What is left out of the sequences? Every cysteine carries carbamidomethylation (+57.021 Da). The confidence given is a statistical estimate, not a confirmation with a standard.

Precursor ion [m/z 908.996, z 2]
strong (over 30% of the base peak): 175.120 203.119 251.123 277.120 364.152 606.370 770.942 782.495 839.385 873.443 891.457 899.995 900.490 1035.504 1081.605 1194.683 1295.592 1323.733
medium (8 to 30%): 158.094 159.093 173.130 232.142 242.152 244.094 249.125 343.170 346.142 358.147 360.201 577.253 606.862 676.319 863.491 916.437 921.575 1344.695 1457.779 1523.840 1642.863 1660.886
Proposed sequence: FESLELCRPVLLQGR
Match confidence: confident
Modifications: only the fixed ones | Theoretical neutral mass: 1815.9665 Da | Matched intensity: 60% | Protein match: Clathrin heavy chain (100233163, B7XFU6) | Species: Bombyx mori | Precursor neutral mass: 1815.977 Da | Order taken from the database: F1-E2, L4-R8, P9-L11
Assigned peaks: 158.094 = y1-NH3, 175.120 = y1, 232.142 = y2, 242.152 = LQ internal, 249.125 = a2, 277.120 = b2, 343.170 = y3-NH3, 346.142 = b3-H2O, 360.201 = y3, 364.152 = b3, 770.942 = y13(2+), 782.495 = y7, 899.995 = precursor-H2O(2+), 900.490 = precursor-NH3(2+), 921.575 = y8-NH3, 1035.504 = b8, 1081.605 = y9-NH3, 1194.683 = y10-NH3, 1323.733 = y11-NH3, 1344.695 = b11, 1457.779 = b12, 1523.840 = y13-NH3, 1642.863 = b14
Likely co-fragmented peptide: FMQDPMEVYVDDEAK [z=2] - 577.253 = y5, 676.319 = y6, 839.385 = y7, 1295.592 = y11

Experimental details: Sample species: Bombyx mori. The sample: material: whole animal; time: egg, freshly laid (white); stage: egg. Proteolysis: trypsin. Tandem mass spectra were obtained on Orbitrap Exploris 480 by means of HCD fragmentation.